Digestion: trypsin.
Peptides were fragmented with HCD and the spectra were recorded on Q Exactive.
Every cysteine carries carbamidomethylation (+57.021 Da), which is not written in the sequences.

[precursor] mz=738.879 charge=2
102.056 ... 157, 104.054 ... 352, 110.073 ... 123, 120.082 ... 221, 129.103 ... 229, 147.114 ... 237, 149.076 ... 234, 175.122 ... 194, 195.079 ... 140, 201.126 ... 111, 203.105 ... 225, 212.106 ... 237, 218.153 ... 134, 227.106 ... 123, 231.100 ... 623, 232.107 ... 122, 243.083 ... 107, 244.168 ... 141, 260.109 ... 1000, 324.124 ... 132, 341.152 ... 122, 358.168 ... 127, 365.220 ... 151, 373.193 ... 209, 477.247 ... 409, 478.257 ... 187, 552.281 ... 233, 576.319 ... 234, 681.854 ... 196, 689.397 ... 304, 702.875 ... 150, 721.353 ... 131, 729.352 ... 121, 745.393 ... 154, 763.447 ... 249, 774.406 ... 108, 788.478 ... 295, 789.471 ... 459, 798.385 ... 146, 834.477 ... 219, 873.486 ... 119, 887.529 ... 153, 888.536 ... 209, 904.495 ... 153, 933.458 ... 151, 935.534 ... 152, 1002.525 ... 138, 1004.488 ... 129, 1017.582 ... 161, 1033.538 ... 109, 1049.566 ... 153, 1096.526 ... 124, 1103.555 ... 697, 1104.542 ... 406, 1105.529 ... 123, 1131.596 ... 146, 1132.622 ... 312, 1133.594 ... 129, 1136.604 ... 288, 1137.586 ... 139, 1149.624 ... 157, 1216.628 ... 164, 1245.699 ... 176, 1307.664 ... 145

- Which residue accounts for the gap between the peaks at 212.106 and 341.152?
  The distance between the peaks is 129.046, which fits the residue mass of glutamate (E), 129.043.

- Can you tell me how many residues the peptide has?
  The peptide is 14 residues long.

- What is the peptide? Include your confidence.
  NPESNTAGLDIFAK [99%]

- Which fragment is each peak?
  [(102.056, "Imm-E"), (120.082, "Imm-F"), (129.103, "y1-H2O"), (147.114, "y1"), (195.079, "b2-NH3"), (201.126, "y2-NH3"), (212.106, "b2"), (218.153, "y2"), (324.124, "b3-NH3"), (341.152, "b3"), (365.220, "y3"), (576.319, "y5-NH3"), (681.854, "y13++"), (689.397, "y6-NH3"), (763.447, "y7"), (834.477, "y8"), (935.534, "y9"), (1049.566, "y10"), (1136.604, "y11")]

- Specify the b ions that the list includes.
  b2 and b3.

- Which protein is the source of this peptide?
  Chloride intracellular channel protein 1 (CLIC1, O00299), residues 100 to 113.